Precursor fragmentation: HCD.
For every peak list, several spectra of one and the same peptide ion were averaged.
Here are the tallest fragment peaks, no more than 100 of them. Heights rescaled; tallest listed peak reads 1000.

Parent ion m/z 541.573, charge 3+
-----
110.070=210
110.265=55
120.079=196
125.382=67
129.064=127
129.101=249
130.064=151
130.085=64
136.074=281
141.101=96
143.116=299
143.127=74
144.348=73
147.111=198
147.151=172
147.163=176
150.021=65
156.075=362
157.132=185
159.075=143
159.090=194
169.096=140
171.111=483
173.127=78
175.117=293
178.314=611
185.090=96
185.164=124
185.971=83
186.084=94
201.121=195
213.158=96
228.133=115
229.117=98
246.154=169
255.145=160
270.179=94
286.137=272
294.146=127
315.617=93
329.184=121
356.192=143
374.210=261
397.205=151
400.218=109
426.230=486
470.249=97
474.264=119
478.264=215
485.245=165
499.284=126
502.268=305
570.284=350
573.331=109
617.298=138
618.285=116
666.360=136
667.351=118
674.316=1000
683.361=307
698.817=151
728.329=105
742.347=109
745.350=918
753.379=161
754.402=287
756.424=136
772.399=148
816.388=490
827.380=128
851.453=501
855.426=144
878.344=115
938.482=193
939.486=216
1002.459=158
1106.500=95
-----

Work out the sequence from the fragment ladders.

The precursor at m/z 541.573, charge 3+, has a neutral mass of 1621.697 Da.

Beginning at water plus a proton (19.018), read the y ions from the C-terminus:
y1 175.117: +156.099 = R
y2 246.154: +71.037 = A
y3 374.210: +128.056 = Q
y4 502.268: +128.058 = Q
y5 617.298: +115.030 = D
y6 674.316: +57.018 = G
y7 745.350: +71.034 = A
y8 816.388: +71.038 = A
y9 1002.459: +186.071 = W
From the last y ion to the intact peptide (MH+): 620.25 = residues left unassigned

Series: b; read from: N-terminus; start: a proton (1.007):
b2 171.111: +170.104 = maybe A + V, or G + L/I; order not shown
b3 286.137: +115.026 = D
b? 878.344: +592.207 = residues left unassigned

The complement of y 1002.459 lies 335.12 from b 286.137: residues left unassigned

So far the sequence reads [170.104 Da]D[335.12 Da]WAAGDQQAR, with masses in place of the unread parts.

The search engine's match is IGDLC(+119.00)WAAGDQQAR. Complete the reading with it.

- IG: calculated 170.106, observed 170.104
- LC(+119.00): calculated 335.097, observed 335.12
Its calculated mass is 1621.698 Da, and the precursor gives 1621.697.

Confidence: very high, 99%
Matched peaks:
ion	m/z
a2+	143.116
immonium W	159.090
b2+	171.111
y1+	175.117
y2+	246.154
b3+	286.137
y3+	374.210
y4-NH3+	485.245
y4+	502.268
y5+	617.298
y6+	674.316
y7-NH3+	728.329
y7+	745.350
y8+	816.388
b7+	878.344
y9+	1002.459